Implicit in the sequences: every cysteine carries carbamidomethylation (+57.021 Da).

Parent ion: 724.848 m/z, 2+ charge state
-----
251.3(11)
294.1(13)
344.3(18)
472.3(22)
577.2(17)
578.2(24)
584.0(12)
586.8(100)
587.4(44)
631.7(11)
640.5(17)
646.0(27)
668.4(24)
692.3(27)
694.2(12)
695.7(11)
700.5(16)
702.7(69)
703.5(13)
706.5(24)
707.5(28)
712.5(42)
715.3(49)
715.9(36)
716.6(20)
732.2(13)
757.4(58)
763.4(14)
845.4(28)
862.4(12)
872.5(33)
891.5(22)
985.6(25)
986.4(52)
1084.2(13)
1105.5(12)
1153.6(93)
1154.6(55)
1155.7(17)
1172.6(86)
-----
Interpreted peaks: 344.3 y2; 472.3 y3; 586.8 y9²⁺; 587.4 y4; 668.4 y10²⁺; 692.3 b5; 700.5 y5; 715.9 prec-H2O²⁺; 732.2 b6-NH3; 757.4 y6; 845.4 b7-NH3; 862.4 b7; 872.5 y7; 986.4 y8; 1105.5 b9; 1172.6 y9
Top hit: IYWNDGLDQYR(+6.02), 0.99
PTMs: a heavy SILAC label on R11 | Intensity explained: 47% | Bond coverage: 9 of 10 | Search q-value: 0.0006 | Protein: Bifunctional 3'-phosphoadenosine 5'-phosphosulfate synthase 1 (Papss1, Q60967) | Location: 387-397 | Species: Mus musculus | Neutral mass: 1447.681 Da | Order not shown by the fragments: Y10-R11

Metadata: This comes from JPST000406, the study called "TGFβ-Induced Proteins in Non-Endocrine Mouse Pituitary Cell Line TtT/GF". The sample was obtained from Mus musculus. The study asks which proteins are induced by TGFβ in the mouse pituitary cell line TtT/GF, which has folliculostellate and pericyte-like properties. SILAC was used: vehicle-treated cells in light medium were mixed with heavy-labelled cells treated with TGFβ or with the TGFβ receptor I inhibitor SB431542, in three experiments, with fractionated samples measured twice. Conditions of this sample: strain: TtT/GF; material: cultured cells; silac mix: vehicle (light) and SB431542 TGFβ receptor I inhibitor (heavy); fraction: fraction 2. Digested with trypsin. Instrument = LTQ Orbitrap. Fragment masses are of low resolution, good to about 0.5 m/z.